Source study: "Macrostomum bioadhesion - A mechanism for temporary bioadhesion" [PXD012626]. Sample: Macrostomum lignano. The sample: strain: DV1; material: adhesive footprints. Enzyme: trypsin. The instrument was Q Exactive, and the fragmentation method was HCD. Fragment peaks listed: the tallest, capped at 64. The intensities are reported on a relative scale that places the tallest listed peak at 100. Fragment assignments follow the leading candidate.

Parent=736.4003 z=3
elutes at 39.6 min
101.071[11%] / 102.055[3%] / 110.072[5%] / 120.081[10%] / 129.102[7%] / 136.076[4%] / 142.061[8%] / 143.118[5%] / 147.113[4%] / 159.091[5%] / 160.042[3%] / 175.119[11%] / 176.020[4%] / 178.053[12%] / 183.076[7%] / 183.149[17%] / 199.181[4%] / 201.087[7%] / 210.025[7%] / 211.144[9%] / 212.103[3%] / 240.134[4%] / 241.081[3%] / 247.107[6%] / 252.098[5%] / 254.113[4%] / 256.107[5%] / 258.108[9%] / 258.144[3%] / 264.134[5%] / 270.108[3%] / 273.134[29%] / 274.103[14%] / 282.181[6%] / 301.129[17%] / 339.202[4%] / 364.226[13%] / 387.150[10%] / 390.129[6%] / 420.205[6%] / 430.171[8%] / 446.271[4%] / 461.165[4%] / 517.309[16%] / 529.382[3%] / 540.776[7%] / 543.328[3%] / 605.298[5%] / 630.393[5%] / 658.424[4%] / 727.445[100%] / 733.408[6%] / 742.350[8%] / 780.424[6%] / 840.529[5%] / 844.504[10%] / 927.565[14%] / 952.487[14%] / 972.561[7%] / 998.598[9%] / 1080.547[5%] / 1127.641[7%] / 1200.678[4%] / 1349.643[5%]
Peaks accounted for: y(1)+ +R at 175.119, y(4)+ +LTG at 446.271, y(5)+ +A at 517.309, y(6)+ +I at 630.393, y(7)+ +P at 727.445, y(7)++ at 364.226, y(8)+ +I at 840.529, y(9)+ +S at 927.565, y(10)+ +A at 998.598, y(11)+ +E at 1127.641, b(2)+ +[Carbamidomethyl]-GW at 301.129, b(3)+ +E at 430.171, b(6)+ +KPS at 742.350, b(7)++ +P at 420.205, b(8)+ +I at 952.487, b(9)+ +Q at 1080.547, b(9)++ at 540.776, b(10)++ +E at 605.298, b(12)-H2O+ at 1349.643, a(2)+ at 273.134, internal EA-H2O at 183.076, internal PI-CO at 183.149, internal EA at 201.087, internal PI at 211.144, internal EK-H2O at 240.134, internal QE at 258.108, internal EK at 258.144, internal PIA at 282.181, internal PIQ at 339.202, Imm-Q at 101.071, Imm-E at 102.055, Imm-W at 159.091
Ranked matches:
* [Carbamidomethyl]-GWEKPSPIQEASIPIALTGR, moderate, 70%
Precursor neutral mass: 2206.179 Da